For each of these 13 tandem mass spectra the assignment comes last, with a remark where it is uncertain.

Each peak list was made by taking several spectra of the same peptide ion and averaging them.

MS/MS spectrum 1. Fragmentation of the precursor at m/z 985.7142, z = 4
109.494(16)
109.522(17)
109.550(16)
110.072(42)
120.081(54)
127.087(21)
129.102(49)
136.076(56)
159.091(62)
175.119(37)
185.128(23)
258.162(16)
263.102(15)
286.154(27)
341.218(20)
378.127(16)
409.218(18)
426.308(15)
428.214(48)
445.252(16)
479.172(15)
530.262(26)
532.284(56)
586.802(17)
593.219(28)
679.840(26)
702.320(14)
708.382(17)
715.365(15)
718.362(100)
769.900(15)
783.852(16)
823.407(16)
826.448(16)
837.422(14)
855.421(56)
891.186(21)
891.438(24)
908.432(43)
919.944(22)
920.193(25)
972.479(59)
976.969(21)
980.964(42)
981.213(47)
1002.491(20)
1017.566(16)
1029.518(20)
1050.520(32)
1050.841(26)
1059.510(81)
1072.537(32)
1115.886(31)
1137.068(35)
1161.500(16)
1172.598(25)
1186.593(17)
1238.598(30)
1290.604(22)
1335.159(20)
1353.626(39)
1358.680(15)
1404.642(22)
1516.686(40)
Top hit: FDDTN[Deamidated]PVKEDIEYVESIKN[Deamidated]DVEWLGFHWSGNVR
Conf.: 0.90
Other candidates: -
Modified residues: deamidation on N5 and deamidation on N19; Calculated mass: 3938.8275 Da; Order taken from the database: F1-D2, N5-V7, K8-S16, I17-E22, G30-V32
Ion assignments: {"175.119": "y1 +R", "445.252": "y4 +GNV", "532.284": "y5 +S", "718.362": "y6 +W", "855.421": "y7 +H", "428.214": "y7^2", "1002.491": "y8 +F", "1059.510": "y9 +G", "530.262": "y9^2", "1172.598": "y10 +L", "586.802": "y10^2", "1358.680": "y11 +W", "679.840": "y11^2", "1029.518": "y17^2", "1050.841": "y26^3", "891.438": "y30^4", "920.193": "y31^4 +D", "263.102": "b2 +FD", "378.127": "b3 +D", "479.172": "b4 +T", "981.213": "parent-18^4", "110.072": "immonium H", "120.081": "immonium F", "136.076": "immonium Y", "159.091": "immonium W"}

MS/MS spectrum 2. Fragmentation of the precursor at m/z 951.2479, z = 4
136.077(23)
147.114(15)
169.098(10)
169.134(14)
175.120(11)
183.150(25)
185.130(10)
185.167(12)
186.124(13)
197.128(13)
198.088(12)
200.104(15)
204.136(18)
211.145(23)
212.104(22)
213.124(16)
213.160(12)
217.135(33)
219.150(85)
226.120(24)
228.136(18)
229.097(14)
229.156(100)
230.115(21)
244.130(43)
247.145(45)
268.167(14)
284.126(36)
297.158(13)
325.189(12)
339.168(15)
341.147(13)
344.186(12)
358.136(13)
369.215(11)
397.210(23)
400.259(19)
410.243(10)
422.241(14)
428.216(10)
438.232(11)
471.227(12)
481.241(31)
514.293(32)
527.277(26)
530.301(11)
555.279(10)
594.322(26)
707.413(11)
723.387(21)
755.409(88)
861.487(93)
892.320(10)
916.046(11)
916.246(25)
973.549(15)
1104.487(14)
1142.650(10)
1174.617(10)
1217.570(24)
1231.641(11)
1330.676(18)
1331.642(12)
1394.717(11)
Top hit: FVVSVDTGLSHLTAALDRPN[Deamidated]ITVYGPTDPGLIGGYGK
Conf.: 0.90
Other candidates: -
Modified residues: deamidation on N20; Calculated mass: 3800.9625 Da; Order taken from the database: F1-V2, V3-Y24, P26-D28, P29-G30, G33-Y35
Ion assignments: {"147.114": "y1 +K", "204.136": "y2 +G", "481.241": "y5 +GGY", "594.322": "y6 +I", "707.413": "y7 +L", "861.487": "y9 +PG", "1174.617": "y12 +PTD", "1231.641": "y13 +G", "247.145": "b2 +FV", "186.124": "y2-18", "219.150": "a2", "226.120": "internal-TAA-18", "228.136": "internal-IGG", "244.130": "internal-TAA", "268.167": "internal-PGL", "136.077": "immonium Y"}

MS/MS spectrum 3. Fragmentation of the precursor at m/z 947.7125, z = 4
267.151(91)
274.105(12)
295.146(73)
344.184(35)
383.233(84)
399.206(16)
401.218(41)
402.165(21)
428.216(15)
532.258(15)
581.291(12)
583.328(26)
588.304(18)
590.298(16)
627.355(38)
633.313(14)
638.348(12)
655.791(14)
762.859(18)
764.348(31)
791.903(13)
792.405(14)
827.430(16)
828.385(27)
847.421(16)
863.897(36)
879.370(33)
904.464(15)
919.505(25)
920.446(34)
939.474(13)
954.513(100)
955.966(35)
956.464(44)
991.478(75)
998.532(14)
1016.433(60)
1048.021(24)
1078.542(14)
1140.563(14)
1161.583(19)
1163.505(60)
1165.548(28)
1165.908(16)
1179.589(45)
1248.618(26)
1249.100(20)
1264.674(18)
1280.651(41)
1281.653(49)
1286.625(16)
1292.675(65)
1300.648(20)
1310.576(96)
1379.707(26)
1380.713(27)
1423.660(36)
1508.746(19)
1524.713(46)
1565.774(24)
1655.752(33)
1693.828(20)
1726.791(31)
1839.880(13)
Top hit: FFIN[Deamidated]GIRDNTISEGQIAALAMTIFFHDMTMPER
Conf.: 0.80
Other candidates: FFINGIRDN[Deamidated]TISEGQIAALAMTIFFHDMTMPER [0.15]
Ion assignments (first sequence): {"401.218": "y3 +PER", "532.258": "y4 +M", "633.313": "y5 +T", "764.348": "y6 +M", "879.370": "y7 +D", "1016.433": "y8 +H", "1163.505": "y9 +F", "1310.576": "y10 +F", "655.791": "y10^2", "1423.660": "y11 +I", "1524.713": "y12 +T", "762.859": "y12^2", "1655.752": "y13 +M", "828.385": "y13^2", "1726.791": "y14 +A", "863.897": "y14^2", "1839.880": "y15 +L", "920.446": "y15^2", "955.966": "y16^2 +A", "991.478": "y17^2 +A", "1048.021": "y18^2 +I", "1140.563": "y20^2 +GQ", "295.146": "b2 +FF", "1078.542": "b9", "1179.589": "b10 +T", "590.298": "b10^2", "1292.675": "b11 +I", "1379.707": "b12 +S", "1508.746": "b13 +E", "1565.774": "b14 +G", "1693.828": "b15 +Q", "847.421": "b15^2", "939.474": "b17^2 +IA", "1161.583": "b10-18", "581.291": "b10-18^2", "267.151": "a2", "1264.674": "a11", "274.105": "internal-SEG", "402.165": "internal-SEGQ", "428.216": "internal-EGQI", "956.464": "y16^2 isotope", "1380.713": "b12 isotope"}

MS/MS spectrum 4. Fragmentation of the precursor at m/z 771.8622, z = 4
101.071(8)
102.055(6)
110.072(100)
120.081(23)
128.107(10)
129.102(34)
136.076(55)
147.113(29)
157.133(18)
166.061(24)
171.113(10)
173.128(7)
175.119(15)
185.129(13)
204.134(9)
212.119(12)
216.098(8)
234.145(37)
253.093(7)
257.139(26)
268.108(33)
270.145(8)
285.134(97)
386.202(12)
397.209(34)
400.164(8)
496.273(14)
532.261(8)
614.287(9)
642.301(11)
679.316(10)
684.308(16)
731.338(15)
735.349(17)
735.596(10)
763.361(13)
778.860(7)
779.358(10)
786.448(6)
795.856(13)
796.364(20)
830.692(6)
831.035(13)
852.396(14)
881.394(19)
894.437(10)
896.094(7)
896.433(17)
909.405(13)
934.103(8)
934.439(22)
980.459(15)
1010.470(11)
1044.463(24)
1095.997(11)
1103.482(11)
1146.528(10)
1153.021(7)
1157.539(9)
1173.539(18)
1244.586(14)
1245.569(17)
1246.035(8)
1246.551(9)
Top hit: FHN[Deamidated]GNLPLHENGMQIHAYNGDEVVYSK
Conf.: 0.95
Other candidates: -
Modified residues: deamidation on N3; Calculated mass: 3083.4196 Da; Order taken from the database: F1-H2, G4-L6, P7-L8, H9-E10, N11-Q14, G20-E22
Ion assignments: {"147.113": "y1 +K", "234.145": "y2 +S", "397.209": "y3 +Y", "496.273": "y4 +V", "896.433": "y8", "1010.470": "y9 +N", "1173.539": "y10 +Y", "1244.586": "y11 +A", "642.301": "y17^3", "1095.997": "y19^2 +HE", "934.103": "y25^3", "285.134": "b2 +FH", "400.164": "b3 +N[Deamidated]", "684.308": "b6 +GNL", "894.437": "b8 +PL", "795.856": "b14^2", "852.396": "b15^2 +I", "614.287": "b16^3 +H", "1245.569": "b22^2", "830.692": "b22^3", "129.102": "y1-18", "763.361": "b7-18", "257.139": "a2", "253.093": "internal-HN[Deamidated]", "101.071": "immonium Q", "102.055": "immonium E", "110.072": "immonium H", "120.081": "immonium F", "136.076": "immonium Y", "796.364": "b14^2 isotope", "831.035": "b22^3 isotope", "934.439": "y25^3 isotope"}

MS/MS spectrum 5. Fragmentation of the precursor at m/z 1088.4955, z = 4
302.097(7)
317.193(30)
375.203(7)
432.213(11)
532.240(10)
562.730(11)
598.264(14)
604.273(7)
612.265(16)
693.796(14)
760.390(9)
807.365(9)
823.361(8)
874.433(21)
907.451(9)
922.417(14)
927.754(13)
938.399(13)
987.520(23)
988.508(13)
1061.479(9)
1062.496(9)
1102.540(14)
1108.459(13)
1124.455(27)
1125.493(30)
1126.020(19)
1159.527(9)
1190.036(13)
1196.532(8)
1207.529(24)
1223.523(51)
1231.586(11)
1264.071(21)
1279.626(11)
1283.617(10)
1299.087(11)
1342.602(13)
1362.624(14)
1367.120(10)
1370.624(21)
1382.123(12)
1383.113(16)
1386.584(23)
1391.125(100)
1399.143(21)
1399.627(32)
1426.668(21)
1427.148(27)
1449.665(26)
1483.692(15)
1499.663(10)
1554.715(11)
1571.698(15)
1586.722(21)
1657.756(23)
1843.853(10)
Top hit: FFHM[Oxidation]MLDEGVYLAPSAFEAGFMSVAHSMEDINNTIDAAR
Conf.: 0.50
Other candidates: FFHMM[Oxidation]LDEGVYLAPSAFEAGFMSVAHSMEDINNTIDAAR [0.45]
Ion assignments (first sequence): {"317.193": "y3 +AAR", "760.390": "y7", "874.433": "y8 +N", "987.520": "y9 +I", "1102.540": "y10 +D", "1231.586": "y11 +E", "1362.624": "y12 +M", "1449.665": "y13 +S", "1586.722": "y14 +H", "1657.756": "y15 +A", "1843.853": "y17 +SV", "1061.479": "y19^2 +FM", "1190.036": "y22^2 +EAG", "1299.087": "y24^2 +AF", "1342.602": "y25^2 +S", "1391.125": "y26^2 +P", "927.754": "y26^3", "1426.668": "y27^2 +A", "823.361": "b6", "938.399": "b7 +D", "1124.455": "b9 +EG", "562.730": "b9^2", "1223.523": "b10 +V", "612.265": "b10^2", "1386.584": "b11 +Y", "693.796": "b11^2", "1499.663": "b12 +L", "1383.113": "b25^2", "1382.123": "y26-18^2", "1159.527": "b10-64", "302.097": "internal-DEG", "532.240": "internal-PSAFE", "988.508": "y9 isotope", "1427.148": "y27^2 isotope"}

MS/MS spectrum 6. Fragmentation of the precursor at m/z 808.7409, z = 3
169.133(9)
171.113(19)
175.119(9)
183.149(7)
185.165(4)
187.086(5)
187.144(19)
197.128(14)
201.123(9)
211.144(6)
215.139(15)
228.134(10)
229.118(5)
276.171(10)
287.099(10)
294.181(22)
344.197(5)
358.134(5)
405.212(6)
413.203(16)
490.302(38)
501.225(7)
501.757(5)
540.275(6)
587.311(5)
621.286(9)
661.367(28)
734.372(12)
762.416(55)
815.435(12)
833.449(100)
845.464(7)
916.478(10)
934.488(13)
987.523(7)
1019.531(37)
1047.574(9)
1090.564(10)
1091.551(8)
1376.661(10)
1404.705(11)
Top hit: FKETDLVTIGN[Deamidated]DAWATGNPVFK
Conf.: 0.99
Other candidates: -
Modified residues: deamidation on N11; Calculated mass: 2423.2009 Da; Order taken from the database: F1-K2, T4-D5, G10-D12, W14-A15, G17-N18, F21-K22
Ion assignments: {"294.181": "y2 +FK", "197.128": "y3^2 +V", "490.302": "y4 +P", "661.367": "y6 +GN", "762.416": "y7 +T", "1019.531": "y9 +WA", "1090.564": "y10 +A", "276.171": "b2 +FK", "405.212": "b3 +E", "621.286": "b5 +TD", "734.372": "b6 +L", "833.449": "b7 +V", "934.488": "b8 +T", "1047.574": "b9 +I", "501.757": "y9-17^2", "815.435": "b7-18", "916.478": "b8-18", "171.113": "internal-IG", "187.144": "internal-TI-28", "201.123": "internal-VT", "215.139": "internal-TI", "229.118": "internal-DL", "344.197": "internal-PVF", "1091.551": "y10 isotope"}

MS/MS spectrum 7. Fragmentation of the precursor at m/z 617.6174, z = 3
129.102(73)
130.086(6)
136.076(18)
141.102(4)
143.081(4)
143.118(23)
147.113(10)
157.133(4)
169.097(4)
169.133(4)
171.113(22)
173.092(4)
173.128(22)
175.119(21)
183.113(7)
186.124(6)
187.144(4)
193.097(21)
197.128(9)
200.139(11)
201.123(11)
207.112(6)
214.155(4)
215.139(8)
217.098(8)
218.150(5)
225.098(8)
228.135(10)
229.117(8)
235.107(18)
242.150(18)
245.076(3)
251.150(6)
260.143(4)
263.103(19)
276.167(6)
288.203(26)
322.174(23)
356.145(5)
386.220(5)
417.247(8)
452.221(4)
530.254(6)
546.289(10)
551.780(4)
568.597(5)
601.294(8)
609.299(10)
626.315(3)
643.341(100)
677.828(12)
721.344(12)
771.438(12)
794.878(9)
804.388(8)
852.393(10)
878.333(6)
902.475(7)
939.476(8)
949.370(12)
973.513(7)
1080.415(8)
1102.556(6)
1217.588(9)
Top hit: FDFSHN[Deamidated]EAMKPEEIR
Conf.: 0.99
Other candidates: -
Modified residues: deamidation on N6; Calculated mass: 1849.8305 Da; Order taken from the database: none
Ion assignments: {"175.119": "y1 +R", "288.203": "y2 +I", "417.247": "y3 +E", "546.289": "y4 +E", "643.341": "y5 +P", "322.174": "y5^2", "771.438": "y6 +K", "386.220": "y6^2", "902.475": "y7 +M", "973.513": "y8 +A", "1102.556": "y9 +E", "551.780": "y9^2", "1217.588": "y10 +N[Deamidated]", "609.299": "y10^2", "677.828": "y11^2 +H", "721.344": "y12^2 +S", "794.878": "y13^2 +F", "530.254": "y13^3", "852.393": "y14^2 +D", "568.597": "y14^3", "263.103": "b2 +FD", "878.333": "b7", "949.370": "b8 +A", "1080.415": "b9 +M", "626.315": "y5-17", "235.107": "a2", "225.098": "internal-SH", "245.076": "internal-N[Deamidated]E", "260.143": "internal-MK", "356.145": "internal-PEE"}

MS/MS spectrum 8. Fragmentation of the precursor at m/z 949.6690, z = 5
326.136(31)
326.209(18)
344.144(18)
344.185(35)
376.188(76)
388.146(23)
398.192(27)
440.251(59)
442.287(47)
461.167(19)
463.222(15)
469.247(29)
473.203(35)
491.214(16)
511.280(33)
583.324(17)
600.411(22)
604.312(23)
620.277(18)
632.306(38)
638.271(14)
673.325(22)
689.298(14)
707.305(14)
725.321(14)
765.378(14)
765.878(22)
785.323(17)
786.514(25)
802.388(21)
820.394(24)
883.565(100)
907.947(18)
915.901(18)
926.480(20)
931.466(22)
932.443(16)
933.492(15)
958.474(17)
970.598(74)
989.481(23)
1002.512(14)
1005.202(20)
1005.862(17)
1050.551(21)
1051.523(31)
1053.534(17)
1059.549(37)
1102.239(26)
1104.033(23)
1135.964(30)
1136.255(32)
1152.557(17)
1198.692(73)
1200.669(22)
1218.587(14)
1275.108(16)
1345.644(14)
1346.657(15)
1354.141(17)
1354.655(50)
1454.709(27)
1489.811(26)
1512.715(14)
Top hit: EVDFFSIGTN[Deamidated]DLTQYTLAVDRGN[Deamidated]DMISHLYQPMSPSVLNLIK
Conf.: 0.90
Other candidates: -
Modified residues: deamidation on N10 and deamidation on N23; Calculated mass: 4743.3088 Da; Order taken from the database: E1-D3, F5-S6, I7-T13, T16-L29, Y30-Q31, P32-M33, S36-V37, L38-K42
Ion assignments: {"600.411": "y5", "786.514": "y7 +SV", "883.565": "y8 +P", "442.287": "y8^2", "970.598": "y9 +S", "1198.692": "y11 +PM", "1489.811": "y13 +YQ", "1005.202": "y27^3", "1059.549": "y28^3 +Y", "1102.239": "y29^3 +Q", "344.144": "b3 +EVD", "491.214": "b4 +F", "725.321": "b6 +FS", "326.136": "b3-18", "473.203": "b4-18", "620.277": "b5-18", "707.305": "b6-18", "820.394": "b7-18", "463.222": "a4"}

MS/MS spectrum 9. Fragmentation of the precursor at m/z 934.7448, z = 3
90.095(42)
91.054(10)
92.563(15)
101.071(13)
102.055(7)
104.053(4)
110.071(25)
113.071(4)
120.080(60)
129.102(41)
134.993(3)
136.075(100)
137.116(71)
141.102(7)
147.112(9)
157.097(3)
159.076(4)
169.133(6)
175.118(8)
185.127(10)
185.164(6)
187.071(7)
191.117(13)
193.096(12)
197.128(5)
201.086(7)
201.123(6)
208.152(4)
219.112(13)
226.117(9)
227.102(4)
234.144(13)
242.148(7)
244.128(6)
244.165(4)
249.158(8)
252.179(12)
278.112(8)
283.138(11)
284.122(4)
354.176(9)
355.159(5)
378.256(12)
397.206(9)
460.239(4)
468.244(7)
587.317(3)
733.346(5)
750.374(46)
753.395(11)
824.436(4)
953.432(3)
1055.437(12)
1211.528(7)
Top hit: FAEN[Deamidated]KTSQN[Deamidated]SVYGYGVCSDPANAYSK
Conf.: 0.90
Other candidates: -
Modified residues: deamidation on N4 and deamidation on N9; Calculated mass: 2801.2127 Da; Order taken from the database: F1-A2, E3-Y14, G15-V16, C17-D19, P20-N22
Ion assignments: {"147.112": "y1 +K", "234.144": "y2 +S", "397.206": "y3 +Y", "468.244": "y4 +A", "750.374": "y7 +PAN", "1055.437": "y10 +CSD", "1211.528": "y12 +GV", "219.112": "b2 +FA", "129.102": "y1-18", "733.346": "y7-17", "191.117": "a2", "157.097": "internal-GV", "201.086": "internal-AE", "244.128": "internal-N[Deamidated]K", "278.112": "internal-GYG", "283.138": "internal-PAN", "284.122": "internal-DPA", "354.176": "internal-PANA", "101.071": "immonium Q", "102.055": "immonium E", "120.080": "immonium F", "136.075": "immonium Y"}

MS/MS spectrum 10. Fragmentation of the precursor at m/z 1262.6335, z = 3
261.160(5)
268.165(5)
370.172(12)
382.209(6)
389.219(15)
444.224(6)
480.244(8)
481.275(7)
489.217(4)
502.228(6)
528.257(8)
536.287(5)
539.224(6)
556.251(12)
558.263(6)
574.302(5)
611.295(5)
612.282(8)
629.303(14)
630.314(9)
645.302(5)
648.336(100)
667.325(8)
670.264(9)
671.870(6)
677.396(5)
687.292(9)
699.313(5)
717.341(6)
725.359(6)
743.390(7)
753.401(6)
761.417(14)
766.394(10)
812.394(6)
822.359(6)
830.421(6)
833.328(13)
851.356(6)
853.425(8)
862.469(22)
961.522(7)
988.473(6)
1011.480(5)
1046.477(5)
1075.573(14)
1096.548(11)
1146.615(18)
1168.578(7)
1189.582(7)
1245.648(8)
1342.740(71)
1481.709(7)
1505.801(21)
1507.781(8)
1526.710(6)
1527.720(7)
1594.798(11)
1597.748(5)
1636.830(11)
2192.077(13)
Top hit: FLQFMVSPAFQNAIPTGNWMYPVANVTLPAGFEK
Conf.: 0.99
Other candidates: -
Modified residues: none; Calculated mass: 3784.8786 Da; Order taken from the database: F1-L2, P8-F10, Q11-A13, P15-W19, P22-V23, P29-A30, G31-K34
Ion assignments: {"480.244": "y4", "648.336": "y6 +PA", "761.417": "y7 +L", "862.469": "y8 +T", "961.522": "y9 +V", "481.275": "y9^2", "1075.573": "y10 +N", "1146.615": "y11 +A", "1342.740": "y13 +PV", "671.870": "y13^2", "1505.801": "y14 +Y", "753.401": "y14^2", "1636.830": "y15 +M", "2192.077": "y20", "1096.548": "y20^2", "261.160": "b2 +FL", "389.219": "b3 +Q", "536.287": "b4 +F", "667.325": "b5 +M", "766.394": "b6 +V", "853.425": "b7 +S", "1168.578": "b10 +PAF", "1481.709": "b13 +QNA", "1594.798": "b14 +I", "630.314": "y6-18", "988.473": "y18-18^2", "268.165": "internal-PVA", "370.172": "internal-PTGN", "382.209": "internal-PVAN", "444.224": "internal-PAFQ", "502.228": "internal-PAGFE", "556.251": "internal-PTGNW", "558.263": "internal-PAFQN", "629.303": "internal-PAFQNA", "687.292": "internal-PTGNWM"}

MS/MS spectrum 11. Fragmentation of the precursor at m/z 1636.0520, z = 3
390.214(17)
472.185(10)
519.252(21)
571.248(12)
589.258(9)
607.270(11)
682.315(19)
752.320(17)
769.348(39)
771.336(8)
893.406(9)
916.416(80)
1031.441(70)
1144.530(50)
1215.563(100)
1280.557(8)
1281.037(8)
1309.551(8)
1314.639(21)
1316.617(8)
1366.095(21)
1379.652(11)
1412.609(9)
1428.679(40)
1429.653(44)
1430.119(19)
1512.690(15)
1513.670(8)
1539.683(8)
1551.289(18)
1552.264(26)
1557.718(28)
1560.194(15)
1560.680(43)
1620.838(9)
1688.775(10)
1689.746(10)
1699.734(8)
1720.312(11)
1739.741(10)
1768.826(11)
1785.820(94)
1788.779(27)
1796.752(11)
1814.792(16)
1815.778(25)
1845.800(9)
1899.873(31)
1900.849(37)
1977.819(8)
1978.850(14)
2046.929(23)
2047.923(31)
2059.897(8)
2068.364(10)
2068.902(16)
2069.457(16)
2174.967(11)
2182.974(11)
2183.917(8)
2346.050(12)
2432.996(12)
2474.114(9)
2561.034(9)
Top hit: FQ[Deamidated]TTEYPTYKHDTSDYGFSYGAGLQFN[Deamidated]PMENVALDFSYEQSR
Conf.: 0.65
Other candidates: FQTTEYPTYKHDTSDYGFSYGAGLQ[Deamidated]FN[Deamidated]PMENVALDFSYEQSR [0.35]
Ion assignments (first sequence): {"390.214": "y3 +QSR", "519.252": "y4 +E", "682.315": "y5 +Y", "769.348": "y6 +S", "916.416": "y7 +F", "1031.441": "y8 +D", "1144.530": "y9 +L", "1215.563": "y10 +A", "1314.639": "y11 +V", "1428.679": "y12 +N", "1557.718": "y13 +E", "1688.775": "y14 +M", "1785.820": "y15 +P", "893.406": "y15^2", "1900.849": "y16 +N[Deamidated]", "2047.923": "y17 +F", "2346.050": "y20 +GLQ", "2474.114": "y22 +GA", "2068.364": "y36^2", "771.336": "b6", "1512.690": "b12", "1815.778": "b15 +TSD", "1978.850": "b16 +Y", "2182.974": "b18 +GF", "2432.996": "b20 +SY", "2561.034": "b22 +GA", "1281.037": "b22^2", "1309.551": "b23^2 +G", "1366.095": "b24^2 +L", "1430.119": "b25^2 +Q", "1739.741": "b30^2", "1796.752": "b31^2 +N", "2069.457": "b36^2", "752.320": "y6-17", "1539.683": "y13-18", "1768.826": "y15-17", "1814.792": "y32-18^2", "2059.897": "y36-17^2", "1379.652": "b11-18", "472.185": "internal-PMEN", "571.248": "internal-PMENV", "1513.670": "b12 isotope"}

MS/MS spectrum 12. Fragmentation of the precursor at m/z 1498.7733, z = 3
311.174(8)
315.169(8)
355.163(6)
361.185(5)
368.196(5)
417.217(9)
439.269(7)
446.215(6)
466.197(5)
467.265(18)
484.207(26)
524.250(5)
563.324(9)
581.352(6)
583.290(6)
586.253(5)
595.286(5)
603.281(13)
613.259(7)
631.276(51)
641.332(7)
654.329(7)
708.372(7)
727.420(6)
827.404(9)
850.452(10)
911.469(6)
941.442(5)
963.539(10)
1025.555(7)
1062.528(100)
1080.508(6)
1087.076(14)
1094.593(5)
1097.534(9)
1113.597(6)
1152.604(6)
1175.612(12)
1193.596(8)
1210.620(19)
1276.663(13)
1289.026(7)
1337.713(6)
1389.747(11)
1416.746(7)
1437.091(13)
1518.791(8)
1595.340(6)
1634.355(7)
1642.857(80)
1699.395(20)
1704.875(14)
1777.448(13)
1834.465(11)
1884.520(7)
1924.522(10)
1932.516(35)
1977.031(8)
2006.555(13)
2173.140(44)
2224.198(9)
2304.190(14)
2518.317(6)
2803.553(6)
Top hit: GEPAEFPVNGVIPGWIEALTLMPVGSKWELTIPQELAYGER
Conf.: 0.99
Other candidates: -
Modified residues: none; Calculated mass: 4493.2981 Da; Order taken from the database: G1-A4, P7-V8, G10-V11, P13-L19, T20-L21, P23-V24, G25-K27, P33-E35, G39-R41
Ion assignments: {"361.185": "y3 +GER", "524.250": "y4 +Y", "595.286": "y5 +A", "708.372": "y6 +L", "1062.528": "y9 +PQE", "1175.612": "y10 +I", "1276.663": "y11 +T", "1389.747": "y12 +L", "1518.791": "y13 +E", "1704.875": "y14 +W", "2173.140": "y19", "1087.076": "y19^2", "2304.190": "y20 +M", "1152.604": "y20^2", "1642.857": "y29^2", "1699.395": "y30^2 +I", "1777.448": "y32^2 +GV", "1834.465": "y33^2 +N", "355.163": "b4", "484.207": "b5 +E", "631.276": "b6 +F", "827.404": "b8 +PV", "941.442": "b9 +N", "1097.534": "b11 +GV", "1210.620": "b12 +I", "1977.031": "b19", "2518.317": "b24", "1634.355": "y29-17^2", "466.197": "b5-18", "613.259": "b6-18", "1080.508": "b11-17", "1193.596": "b12-17", "603.281": "a6", "311.174": "internal-PVN", "368.196": "internal-PVNG", "467.265": "internal-PVNGV", "583.290": "internal-PGWIE", "641.332": "internal-PAEFPV", "654.329": "internal-PGWIEA"}

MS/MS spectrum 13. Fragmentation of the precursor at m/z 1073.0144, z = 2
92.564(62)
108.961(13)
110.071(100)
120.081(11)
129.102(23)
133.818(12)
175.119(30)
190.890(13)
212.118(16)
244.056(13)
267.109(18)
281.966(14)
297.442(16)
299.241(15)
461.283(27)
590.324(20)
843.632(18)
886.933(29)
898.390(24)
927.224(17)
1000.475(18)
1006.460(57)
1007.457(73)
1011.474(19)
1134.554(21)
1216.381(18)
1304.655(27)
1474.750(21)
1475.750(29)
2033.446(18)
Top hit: FPEHC[Carbamidomethyl]GIGIKPCSEEGTKR
Conf.: 0.90
Other candidates: -
Modified residues: carbamidomethylation on C5; Calculated mass: 2144.0143 Da; Order taken from the database: F1-C5, G6-I7, P11-E14, G16-K18
Ion assignments: {"175.119": "y1 +R", "461.283": "y4 +GTK", "590.324": "y5 +E", "1006.460": "y9", "1134.554": "y10 +K", "1304.655": "y12 +GI", "1474.750": "y14 +GI", "898.390": "b8", "1011.474": "b9 +I", "267.109": "internal-EH", "110.071": "immonium H", "120.081": "immonium F", "1475.750": "y14 isotope"}

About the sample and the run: The sample comes from Escherichia coli. Fragment ions were generated by HCD.